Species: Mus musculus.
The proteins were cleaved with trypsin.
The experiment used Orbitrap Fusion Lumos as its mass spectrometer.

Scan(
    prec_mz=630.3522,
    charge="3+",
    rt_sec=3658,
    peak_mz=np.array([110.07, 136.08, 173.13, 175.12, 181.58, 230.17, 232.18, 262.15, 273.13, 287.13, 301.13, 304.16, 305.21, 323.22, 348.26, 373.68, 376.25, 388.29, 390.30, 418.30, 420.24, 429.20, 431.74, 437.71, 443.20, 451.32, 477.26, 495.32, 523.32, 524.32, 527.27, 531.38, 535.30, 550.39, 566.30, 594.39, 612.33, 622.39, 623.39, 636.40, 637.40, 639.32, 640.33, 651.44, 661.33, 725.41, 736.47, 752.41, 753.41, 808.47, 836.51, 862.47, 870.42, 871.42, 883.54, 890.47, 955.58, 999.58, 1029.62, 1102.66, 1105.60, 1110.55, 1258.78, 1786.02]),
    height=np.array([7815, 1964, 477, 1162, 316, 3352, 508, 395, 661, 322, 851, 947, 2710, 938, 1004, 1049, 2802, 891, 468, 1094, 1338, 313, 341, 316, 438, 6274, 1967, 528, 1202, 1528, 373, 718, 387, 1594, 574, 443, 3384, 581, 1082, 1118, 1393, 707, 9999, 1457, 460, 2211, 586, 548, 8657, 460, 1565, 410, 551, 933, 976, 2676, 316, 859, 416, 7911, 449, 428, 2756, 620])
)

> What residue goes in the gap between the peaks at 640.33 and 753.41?
The spacing comes out at 113.08. That corresponds to leucine or isoleucine (L/I), residue mass 113.08.

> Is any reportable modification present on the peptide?
Yes, the peptide has a TMTpro tag on the N-terminus and a TMTpro tag on K11.

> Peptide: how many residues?
Number of residues: 11.

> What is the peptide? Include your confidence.
(tmtpro)-DGYIHYGQTVK(tmtpro) (confidence 0.99)

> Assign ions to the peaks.
* 451.32 = y1
* 550.39 = y2
* 651.44 = y3
* 836.51 = y5
* 999.58 = y6
* 420.24 = b1
* 477.26 = b2
* 640.33 = b3
* 753.41 = b4
* 890.47 = b5
* 527.27 = b6(2+)
* 1110.55 = b7
* 661.33 = b9-18(2+)
* 612.33 = a3
* 725.41 = a4
* 862.47 = a5
* 273.13 = int. HY-28
* 287.13 = int. GQT
* 301.13 = int. HY
* 110.07 = Imm-H
* 136.08 = Imm-Y
* 305.21 = intact tag

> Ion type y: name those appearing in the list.
y1, y2, y3, y5 and y6.